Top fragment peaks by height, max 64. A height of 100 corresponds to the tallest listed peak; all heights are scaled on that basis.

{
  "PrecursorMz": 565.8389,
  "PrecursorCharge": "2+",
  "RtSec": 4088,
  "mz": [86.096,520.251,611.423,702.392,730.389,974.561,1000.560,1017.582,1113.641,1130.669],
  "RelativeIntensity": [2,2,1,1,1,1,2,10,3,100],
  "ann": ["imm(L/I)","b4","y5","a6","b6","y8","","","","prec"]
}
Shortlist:
1. RSFEPILRL, 90%
Molecular formula: C52H87N15O13
Theoretical neutral mass: 1129.6608 Da
Matched intensity: 88%
Source protein: Protein zer-1 homolog (ZER1, Q7Z7L7)
Residues: 681-689

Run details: The biological source of the sample is Homo sapiens. The sample: run type: fraction series; strain: SK-N-MC expressing HLA-A*02:01; material: cells; health: Ewing sarcoma; treatment: untreated; extract: HLA class I peptides (bb7.2 immunoprecipitation); fraction: 10. The spectra come from peptides that were not subjected to protease digestion. Acquired on Orbitrap Fusion.